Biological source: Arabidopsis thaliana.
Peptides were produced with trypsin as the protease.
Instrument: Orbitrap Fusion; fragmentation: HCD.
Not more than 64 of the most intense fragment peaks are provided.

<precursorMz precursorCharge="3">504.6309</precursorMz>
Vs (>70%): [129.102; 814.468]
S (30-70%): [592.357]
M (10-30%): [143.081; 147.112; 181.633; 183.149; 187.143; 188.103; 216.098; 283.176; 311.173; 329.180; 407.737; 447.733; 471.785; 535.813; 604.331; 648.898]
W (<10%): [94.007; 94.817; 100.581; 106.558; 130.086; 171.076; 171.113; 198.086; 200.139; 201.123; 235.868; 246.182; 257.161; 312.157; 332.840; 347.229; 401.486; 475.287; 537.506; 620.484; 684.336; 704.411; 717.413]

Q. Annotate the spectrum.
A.
- y1, 147.11
- y2, 246.18
- y3, 347.23
- y5, 475.29
- y6, 604.33
- y7, 717.41
- y8, 814.47
- y8^2+, 407.74
- y9^2+, 471.79
- y11^2+, 535.81
- y12^2+, 592.36
- y13^2+, 648.90
- b2, 216.10
- b3, 329.18
- y1-H2O, 129.10
- y1-NH3, 130.09
- y4-NH3^2+, 201.12
- b2-H2O, 198.09
- b3-H2O, 311.17
- b3-NH3, 312.16
- a2, 188.10
- int LG, 171.11
- int AK, 200.14
- int GAK, 257.16

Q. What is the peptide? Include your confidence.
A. NTLLGAKPIEGATVK
Confidence in the match: very high, 99%

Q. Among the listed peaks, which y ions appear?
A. y1, y2, y3, y5, y6, y7, y8, y9, y11, y12 and y13.